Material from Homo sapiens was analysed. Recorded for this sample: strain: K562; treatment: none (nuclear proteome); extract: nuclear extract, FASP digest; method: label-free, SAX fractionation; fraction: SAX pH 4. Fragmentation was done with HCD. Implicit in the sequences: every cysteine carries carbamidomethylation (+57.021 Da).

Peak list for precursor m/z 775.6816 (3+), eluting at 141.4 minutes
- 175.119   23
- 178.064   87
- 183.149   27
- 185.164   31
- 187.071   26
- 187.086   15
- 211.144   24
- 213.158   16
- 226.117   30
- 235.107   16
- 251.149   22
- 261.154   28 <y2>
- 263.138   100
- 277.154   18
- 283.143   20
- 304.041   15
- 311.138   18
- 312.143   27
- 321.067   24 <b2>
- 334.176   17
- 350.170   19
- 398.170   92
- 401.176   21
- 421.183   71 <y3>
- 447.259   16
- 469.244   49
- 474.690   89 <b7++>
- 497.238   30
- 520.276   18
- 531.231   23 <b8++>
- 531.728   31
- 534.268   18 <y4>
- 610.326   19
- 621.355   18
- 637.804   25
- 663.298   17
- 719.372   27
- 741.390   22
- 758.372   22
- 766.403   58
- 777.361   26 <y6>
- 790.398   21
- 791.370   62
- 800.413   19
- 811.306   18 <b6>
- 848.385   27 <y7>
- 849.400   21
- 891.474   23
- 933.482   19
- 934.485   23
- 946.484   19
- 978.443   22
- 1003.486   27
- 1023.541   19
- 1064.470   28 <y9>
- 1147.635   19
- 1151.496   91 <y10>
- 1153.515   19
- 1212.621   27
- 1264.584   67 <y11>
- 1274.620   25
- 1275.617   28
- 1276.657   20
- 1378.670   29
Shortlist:
1. CCTEFIHLISSEANEICNK (very high, 99%)
Theoretical neutral mass: 2324.0235 Da
Mass error: -0.2 ppm
Cleavages seen: 11 of 18
Protein: Protein Dr1 (DR1, Q01658)
Protein positions: 42-60
Stretches of unproven order: T3-I6, S11-E12, N14-E15, N18-K19